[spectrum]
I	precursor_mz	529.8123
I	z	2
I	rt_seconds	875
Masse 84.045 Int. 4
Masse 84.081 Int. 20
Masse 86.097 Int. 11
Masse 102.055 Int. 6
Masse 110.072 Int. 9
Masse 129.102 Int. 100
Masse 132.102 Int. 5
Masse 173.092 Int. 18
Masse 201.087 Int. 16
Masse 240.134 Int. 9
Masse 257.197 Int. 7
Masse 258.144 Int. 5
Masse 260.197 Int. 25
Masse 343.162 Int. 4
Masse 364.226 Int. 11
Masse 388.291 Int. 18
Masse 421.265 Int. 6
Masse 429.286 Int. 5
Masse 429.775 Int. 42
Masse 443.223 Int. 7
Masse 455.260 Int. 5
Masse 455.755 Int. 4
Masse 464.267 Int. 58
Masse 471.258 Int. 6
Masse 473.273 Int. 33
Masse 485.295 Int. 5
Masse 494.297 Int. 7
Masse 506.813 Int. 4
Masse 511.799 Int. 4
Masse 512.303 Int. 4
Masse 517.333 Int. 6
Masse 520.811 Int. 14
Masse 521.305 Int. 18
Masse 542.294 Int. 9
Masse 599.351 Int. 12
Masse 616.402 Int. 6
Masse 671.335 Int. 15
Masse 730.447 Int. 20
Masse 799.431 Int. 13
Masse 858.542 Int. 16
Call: AEKNVEKKI
Confidence: secure
Other possibilities: none found
Mods: none
Molecular formula: C46H83N13O15
Monoisotopic mass: 1057.6132 Da
Source protein: Large ribosomal subunit protein uL13 (RPL13A, P40429)
Neutral mass: 1057.610 Da
Fragment annotation: 84.045 [imm(E-H2O)], 84.081 [imm(K-NH3)], 86.097 [imm(L/I)], 102.055 [imm(E)], 132.102 [y1], 173.092 [a2], 201.087 [b2], 240.134 [int EK-H2O], 257.197 [int KK], 258.144 [int EK], 260.197 [y2], 343.162 [int NVE], 388.291 [y3], 421.265 [y7-NH3++], 429.775 [y7++], 443.223 [b4], 455.260 [b8-H2O++], 455.755 [b8-NH3++], 464.267 [b8++], 471.258 [int EKNV], 485.295 [y8-H2O++], 494.297 [y8++], 517.333 [y4], 520.811 [p-H2O++], 521.305 [p-NH3++], 542.294 [b5], 616.402 [y5], 671.335 [b6], 730.447 [y6], 799.431 [b7], 858.542 [y7]

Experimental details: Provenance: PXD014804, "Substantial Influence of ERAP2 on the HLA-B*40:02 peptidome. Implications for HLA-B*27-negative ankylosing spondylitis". The material is from Homo sapiens. Sample conditions: strain: HMy2.C1R transfected with HLA-B*40:02; material: B lymphoblastoid cells; extract: HLA class I-bound peptides (W6/32 immunoaffinity, acid elution). No protease was used to prepare these peptides. Data were collected with HCD fragmentation on Q Exactive.